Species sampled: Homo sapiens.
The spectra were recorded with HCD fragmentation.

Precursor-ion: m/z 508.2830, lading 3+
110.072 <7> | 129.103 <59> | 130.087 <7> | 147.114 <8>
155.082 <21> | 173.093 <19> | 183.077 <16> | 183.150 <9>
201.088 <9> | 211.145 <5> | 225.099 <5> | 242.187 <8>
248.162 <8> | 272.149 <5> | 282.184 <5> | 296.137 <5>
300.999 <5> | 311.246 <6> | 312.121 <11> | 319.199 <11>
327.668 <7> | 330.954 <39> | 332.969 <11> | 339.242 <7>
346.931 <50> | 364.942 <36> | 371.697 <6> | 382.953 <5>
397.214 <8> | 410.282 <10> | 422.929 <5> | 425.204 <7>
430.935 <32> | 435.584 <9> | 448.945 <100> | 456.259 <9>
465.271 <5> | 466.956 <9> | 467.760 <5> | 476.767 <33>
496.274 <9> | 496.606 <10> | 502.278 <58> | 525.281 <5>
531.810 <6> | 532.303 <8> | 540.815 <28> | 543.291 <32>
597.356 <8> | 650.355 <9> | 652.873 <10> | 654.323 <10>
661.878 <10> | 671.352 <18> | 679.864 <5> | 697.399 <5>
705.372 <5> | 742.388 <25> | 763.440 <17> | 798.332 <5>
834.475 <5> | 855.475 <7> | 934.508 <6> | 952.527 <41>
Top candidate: EAEIKPLAQSHATK
Assignment confidence: 99%
Calculated mass: 1521.8151 Da; Share of listed intensity explained: 61%; Cleavages seen: 13 of 13; Source protein: Myoglobin (MB, P02144); Location: 84-97; Protein's organism: Homo sapiens; Precursor neutral mass: 1521.827 Da
Fragment annotation:
110.072 <7> "imm H" | 129.103 <59> "y1-H2O" | 130.087 <7> "y1-NH3" | 147.114 <8> "y1"
155.082 <21> "unknown" | 173.093 <19> "a2" | 183.077 <16> "b2-H2O" | 183.150 <9> "int(PL-CO)"
201.088 <9> "b2" | 211.145 <5> "int(PL)" | 225.099 <5> "int(SH)" | 242.187 <8> "int(IK)"
248.162 <8> "y2" | 272.149 <5> "y5(2+)" | 282.184 <5> "int(PLA)" | 296.137 <5> "int(SHA)"
300.999 <5> "unknown" | 311.246 <6> "unknown" | 312.121 <11> "b3-H2O" | 319.199 <11> "y3"
327.668 <7> "y6-NH3(2+)" | 330.954 <39> "unknown" | 332.969 <11> "unknown" | 339.242 <7> "int(IKP)"
346.931 <50> "unknown" | 364.942 <36> "unknown" | 371.697 <6> "y7(2+)" | 382.953 <5> "unknown"
397.214 <8> "unknown" | 410.282 <10> "unknown" | 422.929 <5> "unknown" | 425.204 <7> "b4-H2O"
430.935 <32> "unknown" | 435.584 <9> "unknown" | 448.945 <100> "unknown" | 456.259 <9> "y4"
465.271 <5> "y13(3+)" | 466.956 <9> "unknown" | 467.760 <5> "y9-H2O(2+)" | 476.767 <33> "y9(2+)"
496.274 <9> "unknown" | 496.606 <10> "unknown" | 502.278 <58> "precursor-H2O(3+)" | 525.281 <5> "y5-H2O"
531.810 <6> "y10-H2O(2+)" | 532.303 <8> "y10-NH3(2+)" | 540.815 <28> "y10(2+)" | 543.291 <32> "y5"
597.356 <8> "y11(2+)" | 650.355 <9> "b6-H2O" | 652.873 <10> "y12-H2O(2+)" | 654.323 <10> "y6-NH3"
661.878 <10> "y12(2+)" | 671.352 <18> "y6" | 679.864 <5> "b13-H2O(2+)" | 697.399 <5> "y13(2+)"
705.372 <5> "unknown" | 742.388 <25> "y7" | 763.440 <17> "b7-H2O" | 798.332 <5> "unknown"
834.475 <5> "b8-H2O" | 855.475 <7> "y8" | 934.508 <6> "y9-H2O" | 952.527 <41> "y9"